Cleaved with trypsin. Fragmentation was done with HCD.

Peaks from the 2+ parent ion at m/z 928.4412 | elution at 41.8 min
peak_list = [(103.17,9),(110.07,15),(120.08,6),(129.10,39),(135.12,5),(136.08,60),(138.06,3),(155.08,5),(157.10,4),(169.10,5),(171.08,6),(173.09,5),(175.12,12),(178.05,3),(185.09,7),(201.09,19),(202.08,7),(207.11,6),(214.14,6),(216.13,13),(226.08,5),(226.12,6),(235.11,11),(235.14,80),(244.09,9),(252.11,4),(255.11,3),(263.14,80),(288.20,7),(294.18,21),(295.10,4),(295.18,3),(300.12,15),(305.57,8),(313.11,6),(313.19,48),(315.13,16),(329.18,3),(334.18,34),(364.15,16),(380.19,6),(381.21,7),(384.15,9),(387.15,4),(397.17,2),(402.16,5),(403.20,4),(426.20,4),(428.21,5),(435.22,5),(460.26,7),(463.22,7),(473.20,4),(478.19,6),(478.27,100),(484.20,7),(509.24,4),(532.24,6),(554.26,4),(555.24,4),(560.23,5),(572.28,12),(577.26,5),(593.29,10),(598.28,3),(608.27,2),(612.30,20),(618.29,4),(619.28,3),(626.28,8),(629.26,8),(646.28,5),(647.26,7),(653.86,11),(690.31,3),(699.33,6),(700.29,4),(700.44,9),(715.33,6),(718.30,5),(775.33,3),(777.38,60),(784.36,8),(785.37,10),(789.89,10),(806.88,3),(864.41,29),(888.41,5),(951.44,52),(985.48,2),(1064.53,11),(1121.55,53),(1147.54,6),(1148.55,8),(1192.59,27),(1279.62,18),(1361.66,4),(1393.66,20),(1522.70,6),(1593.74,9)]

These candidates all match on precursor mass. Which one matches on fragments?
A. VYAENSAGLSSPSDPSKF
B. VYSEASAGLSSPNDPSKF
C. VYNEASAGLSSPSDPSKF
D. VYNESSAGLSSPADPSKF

Best fit: A
Totals of matched b and y ions: 18 for A, 7 for B, 14 for C and 6 for D.

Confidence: very high
Assignments: 294.18 y(2); 381.21 y(3); 478.27 y(4); 593.29 y(5); 777.38 y(7); 864.41 y(8); 951.44 y(9); 1064.53 y(10); 1121.55 y(11); 1192.59 y(12); 1279.62 y(13); 1393.66 y(14); 1522.70 y(15); 1593.74 y(16); 263.14 b(2); 334.18 b(3); 463.22 b(4); 577.26 b(5); 460.26 y(4)-H2O; 560.23 b(5)-NH3; 646.28 b(6)-H2O; 647.26 b(6)-NH3; 718.30 b(7)-NH3; 775.33 b(8)-NH3; 888.41 b(9)-NH3; 235.14 a(2); 435.22 a(4); 157.10 int. SP-CO; 173.09 int. AE-CO; 185.09 int. SP; 201.09 int. AE; 202.08 int. NS; 207.11 int. YA-CO; 216.13 int. SK; 226.08 int. EN-H2O; 235.11 int. YA; 244.09 int. EN; 295.18 int. PSK-H2O; 300.12 int. PSD; 313.19 int. PSK; 315.13 int. AEN; 329.18 int. SAGL; 364.15 int. YAE; 387.15 int. SPSD; 397.17 int. PSDP; 402.16 int. AENS; 428.21 int. DPSK; 478.19 int. YAEN; 484.20 int. PSDPS; 612.30 int. PSDPSK; 120.08 imm F; 136.08 imm Y